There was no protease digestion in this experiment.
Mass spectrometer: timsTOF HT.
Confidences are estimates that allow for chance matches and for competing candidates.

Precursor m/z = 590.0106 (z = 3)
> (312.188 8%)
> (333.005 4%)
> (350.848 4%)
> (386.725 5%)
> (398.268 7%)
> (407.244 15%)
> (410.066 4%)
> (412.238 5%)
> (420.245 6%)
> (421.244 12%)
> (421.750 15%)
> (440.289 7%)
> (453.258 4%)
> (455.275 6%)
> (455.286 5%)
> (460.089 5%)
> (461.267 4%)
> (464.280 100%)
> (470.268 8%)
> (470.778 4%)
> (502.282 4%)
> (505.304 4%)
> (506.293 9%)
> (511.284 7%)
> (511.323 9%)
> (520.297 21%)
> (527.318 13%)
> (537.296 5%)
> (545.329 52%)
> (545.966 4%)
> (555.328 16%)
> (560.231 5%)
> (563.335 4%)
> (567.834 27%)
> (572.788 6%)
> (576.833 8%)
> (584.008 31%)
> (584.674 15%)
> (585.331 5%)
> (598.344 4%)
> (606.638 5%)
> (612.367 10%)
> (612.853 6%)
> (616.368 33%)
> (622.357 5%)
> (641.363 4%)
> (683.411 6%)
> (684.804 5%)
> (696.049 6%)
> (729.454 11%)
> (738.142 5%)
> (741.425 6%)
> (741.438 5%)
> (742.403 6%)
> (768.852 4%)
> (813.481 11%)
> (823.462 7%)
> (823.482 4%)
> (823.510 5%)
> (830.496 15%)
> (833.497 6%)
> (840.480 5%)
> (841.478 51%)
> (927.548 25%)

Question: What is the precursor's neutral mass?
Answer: From (m/z − 1.00728) × 3 we get 1767.010 Da.

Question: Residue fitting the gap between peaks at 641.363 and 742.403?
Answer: The gap comes to 101.040. The residue that fits is threonine (T), residue mass 101.048.

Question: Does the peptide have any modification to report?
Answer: Nope.

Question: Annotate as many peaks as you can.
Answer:
| m/z | ion |
|---|---|
| 407.244 | y8-NH3++ |
| 412.238 | b8-H2O++ |
| 421.244 | b8++ |
| 440.289 | int. PKTL |
| 455.275 | y9-H2O++ |
| 464.280 | y9++ |
| 505.304 | y10-NH3++ |
| 511.284 | b10-H2O++ |
| 520.297 | b10++ |
| 527.318 | y5-H2O |
| 545.329 | y5 |
| 555.328 | y11-H2O++ |
| 567.834 | b11-H2O++ |
| 576.833 | b11++ |
| 584.008 | p-H2O+++ |
| 598.344 | y6-H2O |
| 616.368 | y6 |
| 641.363 | b6 |
| 729.454 | y7 |
| 741.438 | y14++ |
| 742.403 | b7 |
| 813.481 | y8-NH3 |
| 823.462 | b8-H2O |
| 823.482 | b16-NH3++ |
| 830.496 | y8 |
| 840.480 | y16-NH3++ |
| 841.478 | b8 |
| 927.548 | y9 |

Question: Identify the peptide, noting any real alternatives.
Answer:
1) ASKPKETVPTLAPKTLS (secure, 99%)